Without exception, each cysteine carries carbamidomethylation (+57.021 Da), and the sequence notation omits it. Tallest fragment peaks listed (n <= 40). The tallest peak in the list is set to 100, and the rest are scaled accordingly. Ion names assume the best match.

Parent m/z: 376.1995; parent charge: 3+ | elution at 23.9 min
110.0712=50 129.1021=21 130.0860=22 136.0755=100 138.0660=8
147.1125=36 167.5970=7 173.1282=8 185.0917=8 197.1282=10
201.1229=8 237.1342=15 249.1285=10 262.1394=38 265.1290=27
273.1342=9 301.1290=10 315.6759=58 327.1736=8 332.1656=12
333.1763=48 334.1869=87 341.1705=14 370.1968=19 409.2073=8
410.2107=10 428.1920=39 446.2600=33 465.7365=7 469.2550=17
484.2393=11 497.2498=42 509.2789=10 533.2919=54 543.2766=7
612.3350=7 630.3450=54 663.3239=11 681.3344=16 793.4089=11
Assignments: 147.1125 = y1, 262.1394 = y2, 333.1763 = y3, 446.2600 = y4, 533.2919 = y5, 630.3450 = y6, 315.6759 = y6++, 793.4089 = y7, 465.7365 = y8++, 197.1282 = b2, 334.1869 = b3, 167.5970 = b3++, 497.2498 = b4, 249.1285 = b4++, 681.3344 = b6, 341.1705 = b6++, 129.1021 = y1-H2O, 130.0860 = y1-NH3, 612.3350 = y6-H2O, 663.3239 = b6-H2O, 332.1656 = b6-H2O++, 469.2550 = a4, 370.1968 = prec-H2O+++, 173.1282 = int. SL-CO, 185.0917 = int. PS, 201.1229 = int. SL, 237.1342 = int. VH, 273.1342 = int. HY-CO, 301.1290 = int. HY, 484.2393 = int. PSLAD, 110.0712 = imm H, 136.0755 = imm Y
Top candidate: PVHYPSLADK
P(correct): 99%
Lower-ranked matches: nothing close
Elemental formula: C52H79N13O15
Mass error: -4.6 ppm
Intensity explained: 88%
Source protein: Aldehyde oxidase (AOX1, Q06278)
Residues: 539-548
Organism: Homo sapiens
Residues the ladder does not order: P1-V2

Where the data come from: Organism: Homo sapiens. Sample details: clinical group: histologically normal; time: adult; material: liver; extract: basic reversed-phase peptide fractionation; method: basic reversed-phase fractionation, LTQ Orbitrap Velos; fraction: 11. MS/MS fragmentation: HCD.